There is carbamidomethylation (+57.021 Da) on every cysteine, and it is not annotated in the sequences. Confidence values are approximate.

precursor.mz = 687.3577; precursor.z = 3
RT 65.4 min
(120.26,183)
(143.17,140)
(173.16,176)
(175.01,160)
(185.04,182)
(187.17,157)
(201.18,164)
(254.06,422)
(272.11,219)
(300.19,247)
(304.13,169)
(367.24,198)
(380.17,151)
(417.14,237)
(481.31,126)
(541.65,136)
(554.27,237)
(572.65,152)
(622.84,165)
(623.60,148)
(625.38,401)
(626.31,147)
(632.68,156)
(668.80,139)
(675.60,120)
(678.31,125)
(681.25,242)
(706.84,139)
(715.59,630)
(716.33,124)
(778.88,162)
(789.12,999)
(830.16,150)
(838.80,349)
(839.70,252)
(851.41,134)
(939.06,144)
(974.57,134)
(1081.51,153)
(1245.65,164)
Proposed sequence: LASLVFGQYDQNVAHIER
Estimated probability: 99%
PTMs: none
Molecular formula: C92H142N26O28
Intensity explained: 61%
Bonds covered: 13 of 17
Observed mass: 2059.051 Da
Order not fixed by the main ion series: L1-A2, G7-Q8, D10-N12
Peak identities:
(120.26,183) <Imm-F>
(143.17,140) <?>
(173.16,176) <?>
(175.01,160) <y1>
(185.04,182) <b2>
(187.17,157) <?>
(201.18,164) <?>
(254.06,422) <b3-H2O>
(272.11,219) <b3>
(300.19,247) <?>
(304.13,169) <y2>
(367.24,198) <b4-H2O>
(380.17,151) <?>
(417.14,237) <y3>
(481.31,126) <b9-H2O^2>
(541.65,136) <y9^2>
(554.27,237) <y4>
(572.65,152) <?>
(622.84,165) <y10^2>
(623.60,148) <?>
(625.38,401) <y5>
(626.31,147) <y5+i>
(632.68,156) <?>
(668.80,139) <b12^2>
(675.60,120) <?>
(678.31,125) <?>
(681.25,242) <?>
(706.84,139) <?>
(715.59,630) <y12^2>
(716.33,124) <?>
(778.88,162) <?>
(789.12,999) <y13^2>
(830.16,150) <?>
(838.80,349) <y14^2>
(839.70,252) <?>
(851.41,134) <?>
(939.06,144) <?>
(974.57,134) <?>
(1081.51,153) <y9>
(1245.65,164) <?>

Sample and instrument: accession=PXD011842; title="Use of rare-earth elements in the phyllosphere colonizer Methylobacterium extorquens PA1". organism=Methylorubrum extorquens PA1. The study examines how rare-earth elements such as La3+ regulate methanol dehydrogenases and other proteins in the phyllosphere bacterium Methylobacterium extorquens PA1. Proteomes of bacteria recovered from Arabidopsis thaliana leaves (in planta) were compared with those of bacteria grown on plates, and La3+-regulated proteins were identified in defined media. Sample conditions: strain: PA1; material: bacterial cells. The digesting enzyme was trypsin. Fragmentation was carried out by HCD, with Orbitrap Fusion as the instrument. Low-resolution MS/MS; allow 0.5 m/z on fragment masses.